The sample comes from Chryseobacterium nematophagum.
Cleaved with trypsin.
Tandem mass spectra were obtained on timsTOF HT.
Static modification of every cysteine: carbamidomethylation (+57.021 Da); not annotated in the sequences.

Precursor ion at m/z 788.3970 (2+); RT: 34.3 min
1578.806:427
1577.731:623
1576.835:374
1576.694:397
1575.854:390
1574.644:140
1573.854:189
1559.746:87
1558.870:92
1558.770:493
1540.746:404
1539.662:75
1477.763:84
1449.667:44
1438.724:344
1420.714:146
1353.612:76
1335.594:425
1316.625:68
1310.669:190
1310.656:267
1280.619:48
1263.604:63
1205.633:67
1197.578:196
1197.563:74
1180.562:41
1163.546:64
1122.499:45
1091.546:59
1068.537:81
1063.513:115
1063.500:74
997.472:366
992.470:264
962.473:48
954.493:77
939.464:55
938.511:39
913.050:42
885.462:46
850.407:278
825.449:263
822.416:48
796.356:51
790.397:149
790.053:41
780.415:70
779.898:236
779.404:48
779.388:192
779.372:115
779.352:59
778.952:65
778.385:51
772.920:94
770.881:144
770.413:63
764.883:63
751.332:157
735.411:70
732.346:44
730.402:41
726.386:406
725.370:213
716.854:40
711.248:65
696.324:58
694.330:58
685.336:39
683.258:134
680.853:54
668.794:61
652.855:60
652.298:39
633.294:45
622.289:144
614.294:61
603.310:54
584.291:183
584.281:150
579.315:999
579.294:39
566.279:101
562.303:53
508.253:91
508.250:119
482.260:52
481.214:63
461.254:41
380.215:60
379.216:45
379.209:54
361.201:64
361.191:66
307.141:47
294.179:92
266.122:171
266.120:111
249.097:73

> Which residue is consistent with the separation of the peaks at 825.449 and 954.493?
The distance between the peaks is 129.044, which fits the residue mass of glutamate (E), 129.043.

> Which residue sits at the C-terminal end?
Lysine (K)

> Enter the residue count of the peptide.
The peptide has 13 residues.

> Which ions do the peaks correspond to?
mz,ion
294.179,y2 +FK
482.260,y4 +ST
579.315,y5 +P
726.386,y6 +F
825.449,y7 +V
954.493,y8 +E
1068.537,y9 +N
1197.578,y10 +E
1310.669,y11 +I
1438.724,y12 +Q
266.122,b2 +HQ
379.209,b3 +I
508.250,b4 +E
622.289,b5 +N
751.332,b6 +E
850.407,b7 +V
997.472,b8 +F
1180.562,y10-NH3
1420.714,y12-H2O
249.097,b2-NH3
361.201,b3-H2O
1163.546,b10-H2O
633.294,b11-NH3²⁺
779.388,parent-H2O²⁺

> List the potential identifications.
{"HQIENEVFPSTFK": "99%"}